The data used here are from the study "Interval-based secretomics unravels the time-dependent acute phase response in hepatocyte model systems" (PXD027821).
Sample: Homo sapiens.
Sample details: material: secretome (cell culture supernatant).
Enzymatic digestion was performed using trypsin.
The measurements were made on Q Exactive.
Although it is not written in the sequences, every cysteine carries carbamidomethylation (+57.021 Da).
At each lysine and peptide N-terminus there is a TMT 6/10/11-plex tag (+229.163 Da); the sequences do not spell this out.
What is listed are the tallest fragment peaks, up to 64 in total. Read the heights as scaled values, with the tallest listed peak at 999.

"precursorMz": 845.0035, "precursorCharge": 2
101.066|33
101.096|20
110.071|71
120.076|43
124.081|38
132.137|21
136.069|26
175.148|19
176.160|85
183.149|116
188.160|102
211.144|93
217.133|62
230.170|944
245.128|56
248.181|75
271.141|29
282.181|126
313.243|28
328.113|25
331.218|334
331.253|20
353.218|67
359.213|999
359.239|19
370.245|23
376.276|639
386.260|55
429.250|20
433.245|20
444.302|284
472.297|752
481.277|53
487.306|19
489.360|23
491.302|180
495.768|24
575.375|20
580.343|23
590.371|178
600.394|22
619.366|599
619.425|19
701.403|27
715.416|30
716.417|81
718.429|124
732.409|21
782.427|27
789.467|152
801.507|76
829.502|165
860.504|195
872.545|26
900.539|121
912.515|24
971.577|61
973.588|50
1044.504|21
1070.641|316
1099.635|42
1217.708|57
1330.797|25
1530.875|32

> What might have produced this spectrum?
ELFPIAAQVDK [99%]

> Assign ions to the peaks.
ion	m/z
int PI-CO	183.149
int PI	211.144
int FP-CO	217.133
whole tag	230.170
int FP	245.128
int AAQ	271.141
int PIA	282.181
a(1)	331.218
int PIAA	353.218
b(1)	359.213
y(1)	376.276
int FPIA	429.250
a(2)	444.302
b(2)	472.297
int PIAAQ	481.277
y(2)	491.302
int PIAAQV	580.343
y(3)	590.371
b(3)	619.366
y(4)-NH3	701.403
b(4)	716.417
y(4)	718.429
y(5)	789.467
a(5)	801.507
b(5)	829.502
y(6)	860.504
a(6)	872.545
b(6)	900.539
b(7)	971.577
y(7)	973.588
y(8)	1070.641
b(8)	1099.635
y(9)	1217.708
y(10)	1330.797